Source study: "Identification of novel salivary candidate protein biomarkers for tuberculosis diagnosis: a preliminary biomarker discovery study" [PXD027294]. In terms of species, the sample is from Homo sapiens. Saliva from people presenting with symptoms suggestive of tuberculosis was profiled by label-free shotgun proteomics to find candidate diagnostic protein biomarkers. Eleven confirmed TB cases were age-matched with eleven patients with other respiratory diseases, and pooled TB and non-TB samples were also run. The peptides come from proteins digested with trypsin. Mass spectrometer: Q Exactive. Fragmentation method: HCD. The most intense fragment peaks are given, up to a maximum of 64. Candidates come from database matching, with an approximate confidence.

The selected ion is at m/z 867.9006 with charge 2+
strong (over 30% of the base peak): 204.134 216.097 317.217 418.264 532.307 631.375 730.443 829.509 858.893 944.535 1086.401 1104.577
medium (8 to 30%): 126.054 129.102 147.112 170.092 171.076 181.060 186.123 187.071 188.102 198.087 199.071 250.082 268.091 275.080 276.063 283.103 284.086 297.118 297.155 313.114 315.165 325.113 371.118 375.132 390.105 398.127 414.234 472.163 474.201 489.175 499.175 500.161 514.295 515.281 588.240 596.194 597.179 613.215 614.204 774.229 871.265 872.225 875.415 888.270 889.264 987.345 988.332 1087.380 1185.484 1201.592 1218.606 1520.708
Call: QSS(+27.99)GENC(+57.02)DVVVNTLGK
Conf.: probable
Mods: formylation on S3 and carbamidomethylation on C7; Formula: C69H115N21O29S; Mass error: -1.4 ppm; Matched intensity: 80%; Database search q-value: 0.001; Source protein: Polymeric immunoglobulin receptor (PIGR, P01833); Location: 273-288; Order not shown by the fragments: Q1-S2, S3-E5, N6-C7
Labelled peaks: 129.102 (y1-H2O), 147.112 (y1), 186.123 (y2-H2O), 187.071 (internal-GE), 188.102 (a2), 198.087 (b2-H2O), 199.071 (b2-NH3), 204.134 (y2), 216.097 (b2), 275.080 (internal-NC(+57.02)), 276.063 (internal-C(+57.02)D), 297.155 (internal-VNT-H2O), 313.114 (b3-H2O), 315.165 (internal-VNT), 317.217 (y3), 371.118 (b4-NH3), 375.132 (internal-C(+57.02)DV), 390.105 (internal-NC(+57.02)D), 414.234 (internal-VVNT), 418.264 (y4), 474.201 (internal-C(+57.02)DVV), 489.175 (internal-NC(+57.02)DV), 499.175 (b5-H2O), 500.161 (b5-NH3), 514.295 (y5-H2O), 515.281 (y5-NH3), 532.307 (y5), 613.215 (b6-H2O), 614.204 (b6-NH3), 631.375 (y6), 730.443 (y7), 774.229 (b7-NH3), 829.509 (y8), 858.893 (p-H2O^2), 888.270 (b8-H2O), 889.264 (b8-NH3), 944.535 (y9), 987.345 (b9-H2O), 988.332 (b9-NH3), 1086.401 (b10-H2O), 1185.484 (b11-H2O), 1201.592 (y11-NH3), 1218.606 (y11)